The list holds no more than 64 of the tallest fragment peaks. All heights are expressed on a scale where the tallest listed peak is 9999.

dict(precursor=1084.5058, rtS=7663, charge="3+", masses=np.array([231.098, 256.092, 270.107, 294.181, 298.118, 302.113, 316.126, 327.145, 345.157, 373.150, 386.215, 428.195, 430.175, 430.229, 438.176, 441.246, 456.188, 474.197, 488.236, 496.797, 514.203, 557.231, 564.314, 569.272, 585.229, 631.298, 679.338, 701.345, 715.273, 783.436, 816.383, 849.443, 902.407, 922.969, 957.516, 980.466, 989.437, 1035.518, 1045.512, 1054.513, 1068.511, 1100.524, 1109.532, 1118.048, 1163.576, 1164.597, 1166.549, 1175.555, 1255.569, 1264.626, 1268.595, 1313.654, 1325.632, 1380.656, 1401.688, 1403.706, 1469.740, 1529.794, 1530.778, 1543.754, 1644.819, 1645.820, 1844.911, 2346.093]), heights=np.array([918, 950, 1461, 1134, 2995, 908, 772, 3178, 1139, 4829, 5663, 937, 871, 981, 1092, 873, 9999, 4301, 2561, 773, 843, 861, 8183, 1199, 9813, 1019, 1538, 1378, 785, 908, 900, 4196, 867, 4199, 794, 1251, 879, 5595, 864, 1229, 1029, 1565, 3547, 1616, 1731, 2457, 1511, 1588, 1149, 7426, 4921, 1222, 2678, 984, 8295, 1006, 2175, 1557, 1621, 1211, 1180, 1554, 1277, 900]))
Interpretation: [+42.0106]-SWGTELWDQFDSLDKHTQWGIDFLER, near certain
Elemental formula: C149H207N37O46
Matched intensity: 68%
Bond coverage: 17 of 25
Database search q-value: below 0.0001
Protein: Formin-binding protein 1-like (FNBP1L, Q5T0N5)
Residues: 2-27
Precursor neutral mass: 3250.496 Da
Ion assignments:
y4: 564.314
y5: 679.338
y7: 849.443
y8: 1035.518
y9: 1163.576
y10: 1264.626
y11: 1401.688
y11++: 701.345
y12: 1529.794
y13: 1644.819
y15: 1844.911
y15++: 922.969
y16++: 980.466
y18++: 1118.048
y19++: 1175.555
y20++: 1268.595
b2: 316.126
b3: 373.150
b4: 474.197
b7: 902.407
y17-NH3++: 1045.512
y18-NH3++: 1109.532
y19-H2O++: 1166.549
y22-H2O++: 1380.656
b2-H2O: 298.118
b4-H2O: 456.188
b5-H2O: 585.229
a3: 345.157
int. TE: 231.098
int. WD: 302.113
y13 isotope: 1645.820

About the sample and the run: Organism(s): Homo sapiens. Conditions of this sample: strain: SW1710; material: cultured cells; genotype: empty vector control; health: urothelial carcinoma; medium: DMEM GlutaMAX with 10% fetal calf serum. The proteins had been digested by trypsin. Setup: Q Exactive, HCD.